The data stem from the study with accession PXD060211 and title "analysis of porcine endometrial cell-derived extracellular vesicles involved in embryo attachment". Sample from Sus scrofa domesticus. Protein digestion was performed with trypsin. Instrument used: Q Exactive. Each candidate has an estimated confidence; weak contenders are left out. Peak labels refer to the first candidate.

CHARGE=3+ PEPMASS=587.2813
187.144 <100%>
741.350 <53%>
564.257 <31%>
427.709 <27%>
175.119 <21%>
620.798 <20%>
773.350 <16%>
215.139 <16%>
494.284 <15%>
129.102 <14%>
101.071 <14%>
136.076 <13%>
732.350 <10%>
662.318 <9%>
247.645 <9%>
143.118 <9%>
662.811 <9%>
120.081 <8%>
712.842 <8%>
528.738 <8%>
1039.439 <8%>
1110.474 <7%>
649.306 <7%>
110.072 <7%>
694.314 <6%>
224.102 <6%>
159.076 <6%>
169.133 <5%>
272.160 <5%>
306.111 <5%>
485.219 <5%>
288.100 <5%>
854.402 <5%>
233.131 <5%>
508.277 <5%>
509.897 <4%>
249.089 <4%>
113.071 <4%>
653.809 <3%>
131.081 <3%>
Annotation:
GT-CO internal: 131.081
imm Y: 136.076
GT internal: 159.076
y1: 175.119
a2: 187.144
b2: 215.139
y3²⁺: 247.645
TM(ox) internal: 249.089
b3: 272.160
GTM(ox)-H2O internal: 288.100
GTM(ox) internal: 306.111
y7²⁺: 427.709
y8²⁺: 485.219
y3: 494.284
y9²⁺: 528.738
y10²⁺: 564.257
y11²⁺: 620.798
y5-NH3: 649.306
y12-CH4SO²⁺: 662.318
y12²⁺: 694.314
y14-CH4SO²⁺: 741.350
y14²⁺: 773.350
y7: 854.402
y9-NH3: 1039.439
y10-NH3: 1110.474
Interpretation: TLGTM(ox)IASDTSGDYRR, probability 0.99
Formula: C71H118N22O28S; Matched intensity: 78%; Bonds covered: 10 of 15; Source protein: Annexin (ANXA7, A0A8D1H0T0); Organism: Sus scrofa; Measured neutral mass: 1758.822 Da; Order not shown by the fragments: T1-L2, T10-D13, Y14-R15